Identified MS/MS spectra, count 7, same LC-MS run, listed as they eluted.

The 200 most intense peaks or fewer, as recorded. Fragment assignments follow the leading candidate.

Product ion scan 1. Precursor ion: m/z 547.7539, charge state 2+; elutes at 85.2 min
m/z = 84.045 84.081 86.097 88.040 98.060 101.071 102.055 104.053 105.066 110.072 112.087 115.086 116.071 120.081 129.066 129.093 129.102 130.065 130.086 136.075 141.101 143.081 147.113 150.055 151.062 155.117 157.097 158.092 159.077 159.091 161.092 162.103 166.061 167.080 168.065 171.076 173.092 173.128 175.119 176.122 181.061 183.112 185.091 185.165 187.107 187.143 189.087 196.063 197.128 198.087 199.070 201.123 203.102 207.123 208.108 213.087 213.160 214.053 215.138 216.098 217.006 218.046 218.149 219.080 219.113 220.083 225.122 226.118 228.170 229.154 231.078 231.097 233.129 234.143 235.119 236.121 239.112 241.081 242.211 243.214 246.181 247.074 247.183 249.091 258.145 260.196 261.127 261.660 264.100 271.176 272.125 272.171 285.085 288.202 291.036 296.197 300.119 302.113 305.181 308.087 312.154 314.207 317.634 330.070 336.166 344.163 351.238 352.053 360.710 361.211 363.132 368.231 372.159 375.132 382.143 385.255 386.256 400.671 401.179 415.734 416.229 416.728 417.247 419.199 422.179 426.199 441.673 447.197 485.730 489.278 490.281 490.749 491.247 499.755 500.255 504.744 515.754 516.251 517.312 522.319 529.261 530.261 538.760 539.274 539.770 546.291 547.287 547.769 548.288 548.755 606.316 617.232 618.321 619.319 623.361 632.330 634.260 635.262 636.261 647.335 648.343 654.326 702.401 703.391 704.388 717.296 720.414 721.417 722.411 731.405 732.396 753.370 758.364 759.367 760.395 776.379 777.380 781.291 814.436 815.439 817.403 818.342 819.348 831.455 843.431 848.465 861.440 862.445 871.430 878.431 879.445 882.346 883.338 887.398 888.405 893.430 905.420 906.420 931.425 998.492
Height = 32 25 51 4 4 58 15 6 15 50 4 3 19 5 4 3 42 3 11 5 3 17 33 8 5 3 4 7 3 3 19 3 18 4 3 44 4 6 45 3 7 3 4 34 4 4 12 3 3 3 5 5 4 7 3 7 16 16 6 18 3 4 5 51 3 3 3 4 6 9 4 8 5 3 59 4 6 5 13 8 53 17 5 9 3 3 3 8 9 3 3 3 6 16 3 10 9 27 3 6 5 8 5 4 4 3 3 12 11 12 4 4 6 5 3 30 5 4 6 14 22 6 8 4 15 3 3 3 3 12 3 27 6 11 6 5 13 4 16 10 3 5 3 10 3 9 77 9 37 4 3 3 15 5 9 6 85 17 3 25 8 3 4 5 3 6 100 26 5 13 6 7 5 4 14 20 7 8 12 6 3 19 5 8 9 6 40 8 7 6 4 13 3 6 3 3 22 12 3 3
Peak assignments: 86.097: L/I immonium, 88.040: D immonium, 104.053: M immonium, 112.087: R-17 immonium, 158.092: y1-17, 175.119: y1, 176.122: y1 M+1, 185.165: a2, 213.160: b2, 296.197: b3-18, 314.207: b3, 317.634: y5(2+), 382.143: y6-18(2+), 422.179: y3, 441.673: y7(2+), 515.754: precursor-64(2+), 516.251: precursor-64(2+) M+1, 617.232: y5-17, 634.260: y5, 635.262: y5 M+1, 636.261: y5 M+2, 717.296: y6-64, 781.291: y6, 818.342: y7-64, 819.348: y7-64 M+1, 882.346: y7, 931.425: y8-64
Proposed peptides:
* VLTM[Oxidation]PDSC[Carbamidomethyl]R (confidence 99%)
Elemental formula: C43H75N13O16S2
Neutral mass: 1093.493 Da
Likely also present: STEETEELR, 2+, precursor 547.25. Ions: 189.087: b2, 288.202: y2, 417.247: y3, 546.291: y4, 647.335: y5, 776.379: y6, 905.420: y7

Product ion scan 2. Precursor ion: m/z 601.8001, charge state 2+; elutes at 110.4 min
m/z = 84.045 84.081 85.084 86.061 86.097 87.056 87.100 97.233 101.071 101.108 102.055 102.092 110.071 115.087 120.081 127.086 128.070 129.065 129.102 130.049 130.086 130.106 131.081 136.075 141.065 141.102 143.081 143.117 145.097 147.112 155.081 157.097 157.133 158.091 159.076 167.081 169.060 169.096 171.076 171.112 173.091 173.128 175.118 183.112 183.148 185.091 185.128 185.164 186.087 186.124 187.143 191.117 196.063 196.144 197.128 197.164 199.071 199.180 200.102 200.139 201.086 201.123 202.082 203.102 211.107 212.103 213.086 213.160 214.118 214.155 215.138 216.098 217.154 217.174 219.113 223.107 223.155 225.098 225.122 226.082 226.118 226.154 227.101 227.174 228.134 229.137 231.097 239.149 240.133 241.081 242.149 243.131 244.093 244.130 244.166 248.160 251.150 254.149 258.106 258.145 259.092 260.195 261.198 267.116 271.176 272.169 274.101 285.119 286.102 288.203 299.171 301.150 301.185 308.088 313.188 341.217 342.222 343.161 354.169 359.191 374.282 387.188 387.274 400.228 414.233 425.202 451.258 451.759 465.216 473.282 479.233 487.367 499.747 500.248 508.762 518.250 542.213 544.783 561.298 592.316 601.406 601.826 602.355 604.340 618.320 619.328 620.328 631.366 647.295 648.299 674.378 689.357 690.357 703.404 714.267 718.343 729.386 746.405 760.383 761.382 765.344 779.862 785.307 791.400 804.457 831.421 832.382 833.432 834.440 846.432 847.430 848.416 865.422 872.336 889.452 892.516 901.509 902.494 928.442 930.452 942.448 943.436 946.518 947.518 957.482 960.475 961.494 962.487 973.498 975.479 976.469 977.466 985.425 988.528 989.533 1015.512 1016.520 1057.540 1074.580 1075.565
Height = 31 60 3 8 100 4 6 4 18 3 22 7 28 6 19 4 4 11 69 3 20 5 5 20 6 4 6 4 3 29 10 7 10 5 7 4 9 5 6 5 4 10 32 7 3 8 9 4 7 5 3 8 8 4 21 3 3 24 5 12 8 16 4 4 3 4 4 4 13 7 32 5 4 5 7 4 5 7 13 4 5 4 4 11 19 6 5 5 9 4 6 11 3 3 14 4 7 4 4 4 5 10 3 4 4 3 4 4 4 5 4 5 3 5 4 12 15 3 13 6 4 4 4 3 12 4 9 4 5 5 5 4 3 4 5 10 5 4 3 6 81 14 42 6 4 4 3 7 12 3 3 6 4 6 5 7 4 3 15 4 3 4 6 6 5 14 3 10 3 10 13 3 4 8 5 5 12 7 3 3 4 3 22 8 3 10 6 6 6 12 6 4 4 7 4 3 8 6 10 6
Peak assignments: 84.045: E-18 immonium, 84.081: K-17 immonium, 85.084: K-17 immonium M+1, 86.097: L/I immonium, 87.056: N immonium, 87.100: L/I immonium M+1, 101.071: Q immonium, 101.108: K immonium, 102.055: a1, 129.102: y1-18, 130.086: y1-17, 130.106: y1-18 M+1, 147.112: y1, 215.138: a2, 225.122: b2-18, 243.131: b2, 258.145: y2-18, 354.169: b3-18, 387.188: y3-17, 425.202: b4-18, 500.248: y4-18, 518.250: y4, 647.295: y5, 648.299: y5 M+1, 760.383: y6, 761.382: y6 M+1, 831.421: y7, 942.448: y8-18, 943.436: y8-17, 960.475: y8
Proposed peptides:
* ELEALENQEK (confidence 99%)
Elemental formula: C50H83N13O21
Neutral mass: 1201.586 Da
Likely also present: VNSPTVNTTLR, 2+, precursor 601.33. Ions: 175.118: y1, 214.118: b2, 288.203: y2, 301.150: b3, 604.340: y5, 703.404: y6, 804.457: y7, 901.509: y8

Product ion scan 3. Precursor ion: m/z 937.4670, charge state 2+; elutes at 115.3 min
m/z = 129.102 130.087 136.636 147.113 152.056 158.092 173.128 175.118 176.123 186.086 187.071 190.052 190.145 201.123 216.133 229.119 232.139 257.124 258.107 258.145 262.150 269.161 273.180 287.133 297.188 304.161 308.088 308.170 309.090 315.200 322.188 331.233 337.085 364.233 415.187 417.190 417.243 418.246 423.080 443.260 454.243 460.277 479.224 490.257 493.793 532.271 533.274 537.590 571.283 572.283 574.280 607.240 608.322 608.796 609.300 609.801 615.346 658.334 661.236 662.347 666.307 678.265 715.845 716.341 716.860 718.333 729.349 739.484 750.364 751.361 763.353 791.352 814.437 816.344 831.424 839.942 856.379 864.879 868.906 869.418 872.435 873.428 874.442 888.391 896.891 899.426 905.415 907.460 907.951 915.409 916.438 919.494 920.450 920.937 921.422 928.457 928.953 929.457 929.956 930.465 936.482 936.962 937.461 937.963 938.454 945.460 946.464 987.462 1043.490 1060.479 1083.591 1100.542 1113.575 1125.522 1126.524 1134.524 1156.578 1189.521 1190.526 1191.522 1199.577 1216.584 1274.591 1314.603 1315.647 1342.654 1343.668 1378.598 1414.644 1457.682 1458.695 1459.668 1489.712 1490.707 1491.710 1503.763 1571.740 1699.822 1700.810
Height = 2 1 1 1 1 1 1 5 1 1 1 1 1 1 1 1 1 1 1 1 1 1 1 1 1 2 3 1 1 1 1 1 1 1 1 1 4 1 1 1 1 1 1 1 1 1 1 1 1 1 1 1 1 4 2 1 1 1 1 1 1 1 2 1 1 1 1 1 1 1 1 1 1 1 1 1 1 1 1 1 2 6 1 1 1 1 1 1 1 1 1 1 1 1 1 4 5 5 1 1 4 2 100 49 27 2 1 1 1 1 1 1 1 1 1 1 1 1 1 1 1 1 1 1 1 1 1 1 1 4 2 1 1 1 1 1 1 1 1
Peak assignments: 158.092: y1-17, 175.118: y1, 176.123: y1 M+1, 187.071: internal GE, 201.123: internal VE-28, 216.133: b2, 229.119: internal VE, 287.133: y2-17, 297.188: b3-18, 304.161: y2, 315.200: b3, 417.243: y3, 418.246: y3 M+1, 532.271: y4, 533.274: y4 M+1, 608.796: y10(2+), 609.300: y10(2+) M+1, 609.801: y10(2+) M+2, 658.334: b6, 666.307: y11(2+), 715.845: y12(2+), 716.341: y12(2+) M+1, 718.333: y6, 729.349: b13(2+), 814.437: b7, 831.424: y7, 928.457: precursor-18(2+), 928.953: precursor-17(2+), 929.457: precursor-17(2+) M+1, 929.956: precursor-17(2+) M+2, 930.465: precursor-17(2+) M+3, 937.461: precursor(2+), 937.963: precursor(2+) M+1, 945.460: y8, 946.464: y8 M+1, 1060.479: y9, 1156.578: b10, 1216.584: y10, 1342.654: b12, 1343.668: b12 M+1, 1457.682: b13, 1458.695: b13 M+1, 1699.822: b15
Proposed peptides:
* SKVEVDRDNLGEDIER (confidence 99%)
Elemental formula: C76H128N24O31
Neutral mass: 1872.919 Da

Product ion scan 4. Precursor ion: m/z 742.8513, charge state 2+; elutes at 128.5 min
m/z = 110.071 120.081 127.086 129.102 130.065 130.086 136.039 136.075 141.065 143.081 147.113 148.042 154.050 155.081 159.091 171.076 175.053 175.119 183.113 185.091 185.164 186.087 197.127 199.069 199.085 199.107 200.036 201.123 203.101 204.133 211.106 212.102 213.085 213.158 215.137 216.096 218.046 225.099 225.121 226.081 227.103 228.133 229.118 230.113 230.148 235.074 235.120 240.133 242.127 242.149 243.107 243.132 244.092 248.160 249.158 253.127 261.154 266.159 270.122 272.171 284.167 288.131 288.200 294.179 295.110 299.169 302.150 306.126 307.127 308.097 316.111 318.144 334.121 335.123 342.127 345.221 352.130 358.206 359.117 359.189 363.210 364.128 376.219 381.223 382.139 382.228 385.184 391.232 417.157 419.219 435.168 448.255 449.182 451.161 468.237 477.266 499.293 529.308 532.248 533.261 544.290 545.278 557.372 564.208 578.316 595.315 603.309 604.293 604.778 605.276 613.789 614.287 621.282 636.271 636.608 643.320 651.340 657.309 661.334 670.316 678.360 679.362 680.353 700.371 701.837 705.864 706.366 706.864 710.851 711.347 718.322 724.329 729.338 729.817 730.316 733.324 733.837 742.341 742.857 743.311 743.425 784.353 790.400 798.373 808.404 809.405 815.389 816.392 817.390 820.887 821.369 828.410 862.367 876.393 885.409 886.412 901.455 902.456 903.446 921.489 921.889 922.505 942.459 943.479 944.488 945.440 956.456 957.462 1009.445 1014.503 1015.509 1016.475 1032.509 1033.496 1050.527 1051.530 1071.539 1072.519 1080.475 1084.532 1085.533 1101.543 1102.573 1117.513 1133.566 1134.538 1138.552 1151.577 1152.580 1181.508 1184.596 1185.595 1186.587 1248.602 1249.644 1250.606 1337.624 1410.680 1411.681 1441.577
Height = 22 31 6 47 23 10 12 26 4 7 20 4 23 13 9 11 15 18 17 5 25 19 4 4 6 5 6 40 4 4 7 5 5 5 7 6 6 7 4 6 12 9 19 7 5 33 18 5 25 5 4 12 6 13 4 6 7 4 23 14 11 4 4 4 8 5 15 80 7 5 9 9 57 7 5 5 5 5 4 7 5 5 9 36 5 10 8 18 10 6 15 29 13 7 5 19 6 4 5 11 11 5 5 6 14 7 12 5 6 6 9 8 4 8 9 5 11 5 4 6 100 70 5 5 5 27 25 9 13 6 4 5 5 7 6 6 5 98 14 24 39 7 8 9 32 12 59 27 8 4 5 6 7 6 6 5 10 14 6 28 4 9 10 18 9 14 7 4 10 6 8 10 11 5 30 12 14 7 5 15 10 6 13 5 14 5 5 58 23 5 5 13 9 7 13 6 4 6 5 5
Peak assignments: 129.102: y1-18, 130.086: y1-17, 147.113: y1, 159.091: W immonium, 230.148: y2-18, 248.160: y2, 270.122: b2-64, 306.126: a2, 307.127: a2 M+1, 316.111: b2-18, 334.121: b2, 335.123: b2 M+1, 358.206: y3-18, 359.189: y3-17, 376.219: y3, 417.157: b3-18, 435.168: b3, 477.266: y4, 564.208: b4, 578.316: y5, 710.851: precursor-64(2+), 711.347: precursor-64(2+) M+1, 733.837: precursor-18(2+), 742.341: b6-64, 808.404: y7, 809.405: y7 M+1, 921.489: y8, 1033.496: y9-17, 1050.527: y9, 1051.530: y9 M+1, 1133.566: y10-18, 1151.577: y10, 1152.580: y10 M+1
Proposed peptides:
* M[Oxidation]WTELETTTQTK (confidence 99%)
Elemental formula: C63H101N15O24S
Neutral mass: 1483.688 Da
Likely also present: SM[Oxidation]FSLSNGVYPHK, 2+, precursor 741.86. Ions: 235.074: b2, 381.223: y3, 382.139: b3, 544.290: y4, 700.371: y6, 901.455: y8

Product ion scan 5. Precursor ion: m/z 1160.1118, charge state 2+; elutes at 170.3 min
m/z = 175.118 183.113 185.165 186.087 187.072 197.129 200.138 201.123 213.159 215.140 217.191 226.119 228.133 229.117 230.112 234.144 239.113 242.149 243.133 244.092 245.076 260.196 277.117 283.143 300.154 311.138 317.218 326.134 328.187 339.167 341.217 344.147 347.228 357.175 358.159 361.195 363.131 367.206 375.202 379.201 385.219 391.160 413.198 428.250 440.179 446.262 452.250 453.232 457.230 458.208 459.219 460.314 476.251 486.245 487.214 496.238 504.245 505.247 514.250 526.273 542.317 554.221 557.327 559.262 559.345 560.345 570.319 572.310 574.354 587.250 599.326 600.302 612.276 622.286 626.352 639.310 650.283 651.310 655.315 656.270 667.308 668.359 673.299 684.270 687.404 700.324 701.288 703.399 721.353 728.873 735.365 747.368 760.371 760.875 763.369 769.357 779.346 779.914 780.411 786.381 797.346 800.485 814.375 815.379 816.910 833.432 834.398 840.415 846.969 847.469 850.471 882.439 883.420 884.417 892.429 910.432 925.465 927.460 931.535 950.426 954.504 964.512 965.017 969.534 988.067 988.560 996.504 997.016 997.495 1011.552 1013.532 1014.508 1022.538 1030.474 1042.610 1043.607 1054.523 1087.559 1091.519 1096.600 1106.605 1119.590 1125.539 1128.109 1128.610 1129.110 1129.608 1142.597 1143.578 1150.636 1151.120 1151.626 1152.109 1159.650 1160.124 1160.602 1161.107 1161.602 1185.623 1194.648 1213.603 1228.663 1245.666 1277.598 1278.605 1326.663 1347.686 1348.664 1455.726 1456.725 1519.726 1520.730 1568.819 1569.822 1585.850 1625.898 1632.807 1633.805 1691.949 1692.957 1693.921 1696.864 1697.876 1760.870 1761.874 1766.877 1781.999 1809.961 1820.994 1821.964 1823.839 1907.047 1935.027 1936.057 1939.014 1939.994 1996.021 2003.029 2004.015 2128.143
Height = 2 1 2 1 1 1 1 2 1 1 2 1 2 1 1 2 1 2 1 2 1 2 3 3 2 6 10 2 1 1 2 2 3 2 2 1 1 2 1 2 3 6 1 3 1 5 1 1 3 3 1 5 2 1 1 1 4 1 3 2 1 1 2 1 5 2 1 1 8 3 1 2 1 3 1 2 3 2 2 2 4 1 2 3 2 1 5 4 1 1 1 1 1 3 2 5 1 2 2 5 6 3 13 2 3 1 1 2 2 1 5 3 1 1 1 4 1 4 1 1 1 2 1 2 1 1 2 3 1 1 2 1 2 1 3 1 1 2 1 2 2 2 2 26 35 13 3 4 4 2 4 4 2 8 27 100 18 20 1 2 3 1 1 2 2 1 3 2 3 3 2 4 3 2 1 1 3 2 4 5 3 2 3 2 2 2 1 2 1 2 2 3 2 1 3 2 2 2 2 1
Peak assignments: 185.165: a2, 213.159: b2, 260.196: y2, 317.218: y3, 328.187: b3, 428.250: y4-18, 446.262: y4, 457.230: b4, 542.317: y5-17, 559.345: y5, 560.345: y5 M+1, 570.319: b5, 639.310: b11(2+), 687.404: y6, 760.371: b13(2+), 800.485: y7, 816.910: b14(2+), 964.512: y17-64(2+), 965.017: y17-64(2+) M+1, 996.504: y17(2+), 1042.610: y9, 1043.607: y9 M+1, 1128.109: precursor-64(2+), 1128.610: precursor-64(2+) M+1, 1129.110: precursor-64(2+) M+2, 1129.608: precursor-64(2+) M+3, 1213.603: b11-64, 1277.598: b11, 1278.605: b11 M+1, 1455.726: b13-64, 1456.725: b13-64 M+1, 1519.726: b13, 1520.730: b13 M+1, 1568.819: b14-64, 1569.822: b14-64 M+1, 1632.807: b14, 1633.805: b14 M+1, 1696.864: b15-64, 1697.876: b15-64 M+1, 1760.870: b15, 1761.874: b15 M+1, 1809.961: b16-64, 1996.021: b18-64
Proposed peptides:
* VLDELTM[Oxidation]TRSDLELQIEGLK (confidence 90%)
Elemental formula: C99H171N25O36S
Neutral mass: 2318.209 Da

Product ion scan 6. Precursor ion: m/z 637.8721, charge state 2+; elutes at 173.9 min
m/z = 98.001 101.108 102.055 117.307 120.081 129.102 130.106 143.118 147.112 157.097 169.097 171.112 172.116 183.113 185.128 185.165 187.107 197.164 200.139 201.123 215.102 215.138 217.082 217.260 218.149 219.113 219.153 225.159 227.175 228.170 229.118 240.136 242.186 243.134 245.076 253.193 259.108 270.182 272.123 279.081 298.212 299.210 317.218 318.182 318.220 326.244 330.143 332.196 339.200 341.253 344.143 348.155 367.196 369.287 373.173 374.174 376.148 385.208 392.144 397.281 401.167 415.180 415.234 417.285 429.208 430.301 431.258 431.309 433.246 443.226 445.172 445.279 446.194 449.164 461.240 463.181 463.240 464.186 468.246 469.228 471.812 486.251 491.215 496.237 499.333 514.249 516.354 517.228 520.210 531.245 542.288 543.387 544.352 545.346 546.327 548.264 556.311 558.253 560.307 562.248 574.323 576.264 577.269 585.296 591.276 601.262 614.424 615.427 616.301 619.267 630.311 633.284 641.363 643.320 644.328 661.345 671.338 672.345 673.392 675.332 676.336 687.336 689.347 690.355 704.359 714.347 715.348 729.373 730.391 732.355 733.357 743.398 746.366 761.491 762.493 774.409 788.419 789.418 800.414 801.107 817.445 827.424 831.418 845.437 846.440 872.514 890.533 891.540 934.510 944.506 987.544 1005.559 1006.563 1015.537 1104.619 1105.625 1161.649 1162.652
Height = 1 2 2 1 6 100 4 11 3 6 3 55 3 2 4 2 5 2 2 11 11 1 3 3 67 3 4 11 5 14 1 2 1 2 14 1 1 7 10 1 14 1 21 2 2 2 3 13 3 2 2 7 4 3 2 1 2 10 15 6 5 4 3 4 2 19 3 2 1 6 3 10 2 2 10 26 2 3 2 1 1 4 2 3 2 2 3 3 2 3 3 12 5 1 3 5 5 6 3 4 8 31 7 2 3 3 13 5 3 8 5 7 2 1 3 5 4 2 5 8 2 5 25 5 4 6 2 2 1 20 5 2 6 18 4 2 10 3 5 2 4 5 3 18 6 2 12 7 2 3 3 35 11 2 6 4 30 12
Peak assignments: 101.108: K immonium, 102.055: E immonium, 120.081: F immonium, 129.102: internal GV-28, 130.106: internal GV-28 M+1, 143.118: a2, 157.097: internal GV, 171.112: b2, 172.116: b2 M+1, 185.128: internal AL, 187.107: internal VD-28, 200.139: y2-18, 201.123: y2-17, 215.102: internal VD, 217.082: internal DE-28, 218.149: y2, 219.113: internal FA, 219.153: y2 M+1, 227.175: internal LL, 228.170: internal VK, 242.186: a3, 245.076: internal DE, 270.182: b3, 272.123: internal GVD, 298.212: internal ALL, 317.218: y3, 318.220: y3 M+1, 326.244: internal LLV, 330.143: internal EFA-18, 332.196: internal FAL, 341.253: internal LVK, 344.143: internal VDE, 348.155: internal EFA, 367.196: b4-18, 385.208: b4, 392.144: internal DEF, 397.281: internal ALLV, 401.167: internal GVDE, 430.301: y4, 431.309: y4 M+1, 445.279: internal FALL, 461.240: internal EFAL, 463.181: internal DEFA, 464.186: internal DEFA M+1, 491.215: internal VDEF, 496.237: b5-18, 514.249: b5, 543.387: y5, 614.424: y6, 615.427: y6 M+1, 704.359: a7, 714.347: b7-18, 715.348: b7-18 M+1, 732.355: b7, 733.357: b7 M+1, 761.491: y7, 762.493: y7 M+1, 817.445: a8, 827.424: b8-18, 845.437: b8, 846.440: b8 M+1, 890.533: y8, 891.540: y8 M+1, 987.544: y9-18, 1005.559: y9, 1006.563: y9 M+1, 1104.619: y10, 1105.625: y10 M+1, 1161.649: y11, 1162.652: y11 M+1
Proposed peptides:
* IGVDEFALLVKA (confidence 99%)
Elemental formula: C60H99N13O17
Neutral mass: 1273.730 Da

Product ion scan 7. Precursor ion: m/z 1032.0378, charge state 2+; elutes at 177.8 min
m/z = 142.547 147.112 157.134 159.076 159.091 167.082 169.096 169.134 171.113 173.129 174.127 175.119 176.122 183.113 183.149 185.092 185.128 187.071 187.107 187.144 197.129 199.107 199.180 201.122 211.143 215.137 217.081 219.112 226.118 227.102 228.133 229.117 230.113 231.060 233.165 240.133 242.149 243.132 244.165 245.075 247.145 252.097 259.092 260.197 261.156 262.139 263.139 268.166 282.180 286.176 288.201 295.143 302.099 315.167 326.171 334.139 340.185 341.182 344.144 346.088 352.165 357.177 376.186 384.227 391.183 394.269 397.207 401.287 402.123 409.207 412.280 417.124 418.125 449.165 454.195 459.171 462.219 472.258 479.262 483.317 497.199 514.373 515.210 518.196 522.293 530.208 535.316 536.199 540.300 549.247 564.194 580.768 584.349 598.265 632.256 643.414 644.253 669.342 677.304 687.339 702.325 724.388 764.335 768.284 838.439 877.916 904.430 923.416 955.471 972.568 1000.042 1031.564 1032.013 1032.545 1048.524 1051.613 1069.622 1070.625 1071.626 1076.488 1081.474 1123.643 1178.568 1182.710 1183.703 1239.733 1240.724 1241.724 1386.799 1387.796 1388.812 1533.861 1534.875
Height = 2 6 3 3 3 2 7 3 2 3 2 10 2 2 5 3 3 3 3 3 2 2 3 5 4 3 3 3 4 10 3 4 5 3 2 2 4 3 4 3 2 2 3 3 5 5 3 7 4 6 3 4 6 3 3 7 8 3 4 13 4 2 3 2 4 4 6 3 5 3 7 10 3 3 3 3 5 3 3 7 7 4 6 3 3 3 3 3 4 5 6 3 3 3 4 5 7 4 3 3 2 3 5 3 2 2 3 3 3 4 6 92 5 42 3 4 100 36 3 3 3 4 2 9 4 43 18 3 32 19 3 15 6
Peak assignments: 159.076: internal DA-28, 167.082: internal PS-18, 171.113: internal GL, 175.119: y1, 176.122: y1 M+1, 183.149: internal LP-28, 185.092: internal PS, 187.071: internal DA, 201.122: a2, 211.143: internal LP, 215.137: internal LE-28, 219.112: internal AF, 229.117: b2, 231.060: internal DD, 243.132: internal LE, 259.092: internal EE, 268.166: internal GLP, 288.201: y2, 295.143: internal FF, 302.099: internal DDA, 334.139: internal DAF, 344.144: b3, 346.088: internal DDD, 352.165: internal FFG, 401.287: y3, 417.124: internal DDDA, 418.125: internal DDDA M+1, 449.165: internal DDAF, 459.171: b4, 514.373: y4, 530.208: b5, 535.316: y9(2+), 643.414: y5, 669.342: internal PSLEEL, 972.568: y8, 1051.613: y9-18, 1069.622: y9, 1070.625: y9 M+1, 1071.626: y9 M+2, 1182.710: y10, 1183.703: y10 M+1, 1239.733: y11, 1386.799: y12, 1387.796: y12 M+1, 1533.861: y13, 1534.875: y13 M+1
Proposed peptides:
* IDDDAFFGLPSLEELILR (confidence 99%)
Elemental formula: C95H147N21O30
Neutral mass: 2062.061 Da

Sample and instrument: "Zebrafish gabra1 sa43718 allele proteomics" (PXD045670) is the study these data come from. Sample species: Danio rerio. Experimental condition: material: whole brain homogenate. The digesting enzyme was trypsin. Tandem mass spectra were obtained on Q Exactive.